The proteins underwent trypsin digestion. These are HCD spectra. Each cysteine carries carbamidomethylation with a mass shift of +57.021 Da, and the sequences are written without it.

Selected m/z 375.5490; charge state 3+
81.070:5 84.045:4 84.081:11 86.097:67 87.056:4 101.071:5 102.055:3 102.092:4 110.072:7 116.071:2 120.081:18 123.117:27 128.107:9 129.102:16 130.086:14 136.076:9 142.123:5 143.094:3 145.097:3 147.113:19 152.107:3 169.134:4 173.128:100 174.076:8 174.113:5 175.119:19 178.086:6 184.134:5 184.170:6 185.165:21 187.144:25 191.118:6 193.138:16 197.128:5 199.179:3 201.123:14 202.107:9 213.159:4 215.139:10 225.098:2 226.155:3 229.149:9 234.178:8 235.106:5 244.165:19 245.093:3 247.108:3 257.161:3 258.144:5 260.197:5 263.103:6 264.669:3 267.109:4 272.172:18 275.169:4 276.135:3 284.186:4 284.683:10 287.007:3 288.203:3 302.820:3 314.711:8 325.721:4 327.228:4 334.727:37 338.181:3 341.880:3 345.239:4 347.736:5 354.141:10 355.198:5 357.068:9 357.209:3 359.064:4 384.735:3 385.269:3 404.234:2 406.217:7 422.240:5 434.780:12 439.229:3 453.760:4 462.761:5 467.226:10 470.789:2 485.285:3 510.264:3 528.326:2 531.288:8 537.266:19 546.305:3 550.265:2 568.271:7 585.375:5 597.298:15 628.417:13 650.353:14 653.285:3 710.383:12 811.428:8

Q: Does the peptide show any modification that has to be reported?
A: No, there is none to report.

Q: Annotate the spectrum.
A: 147.113 is y1+ +K, 244.165 is y2+ +P, 510.264 is y4+ +HE, 597.298 is y5+ +S, 710.383 is y6+ +L, 811.428 is y7+ +T, 406.217 is y7++, 462.761 is y8++ +L, 201.123 is b2+ +SI, 129.102 is y1-H2O+, 130.086 is y1-NH3+, 226.155 is y2-H2O+, 355.198 is y3-H2O+, 453.760 is y8-H2O++, 173.128 is a2+, 338.181 is int LSH, 354.141 is int SHE, 439.229 is int TLSH, 467.226 is int LSHE, 84.045 is imm(E-H2O), 84.081 is imm(K-NH3), 86.097 is imm(L/I), 102.055 is imm(E), 110.072 is imm(H)

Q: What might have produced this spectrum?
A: SILTLSHEPK (99%)